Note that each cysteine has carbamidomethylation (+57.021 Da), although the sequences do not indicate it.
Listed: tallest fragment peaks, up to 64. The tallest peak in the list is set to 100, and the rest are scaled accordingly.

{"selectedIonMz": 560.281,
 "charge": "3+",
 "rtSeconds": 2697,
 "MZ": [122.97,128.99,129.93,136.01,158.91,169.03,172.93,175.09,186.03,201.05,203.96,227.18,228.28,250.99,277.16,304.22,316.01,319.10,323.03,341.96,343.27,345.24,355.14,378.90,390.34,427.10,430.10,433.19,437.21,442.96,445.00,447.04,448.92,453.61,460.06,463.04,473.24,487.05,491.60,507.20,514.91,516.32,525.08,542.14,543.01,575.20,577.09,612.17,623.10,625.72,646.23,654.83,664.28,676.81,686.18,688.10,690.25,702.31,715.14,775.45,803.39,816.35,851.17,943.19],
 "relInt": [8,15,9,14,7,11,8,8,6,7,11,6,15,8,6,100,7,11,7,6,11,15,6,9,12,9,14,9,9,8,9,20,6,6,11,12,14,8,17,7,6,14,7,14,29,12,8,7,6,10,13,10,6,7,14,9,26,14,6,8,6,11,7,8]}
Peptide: EAGGGGKEEGAQHAKPR
Reliability: 55%
Not ruled out: GSTVDREASEKELEK at M+1 (5%)
The evidence is split between these peptides.
Peak assignments under the best match: y1 at 175.09, b2 at 201.05, y8 2+ at 433.19, y11 2+ at 625.72, y12 2+ at 654.83, b8 at 686.18, y16 2+ at 775.45

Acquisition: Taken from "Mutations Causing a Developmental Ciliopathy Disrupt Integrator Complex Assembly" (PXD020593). Species listed for the study: Drosophila melanogaster and Homo sapiens. Nuclear extracts, anti-FLAG agarose immunoprecipitation, S-Trap digestion with trypsin; nanoLC-MS/MS on C18 PepMap column, Orbitrap Fusion, positive mode top-speed DDA with ion-trap CID MS/MS, label free. Recorded for this sample: strain: S2. enzyme=trypsin. The instrument used was Orbitrap Fusion. Low-resolution MS/MS; allow 0.5 m/z on fragment masses.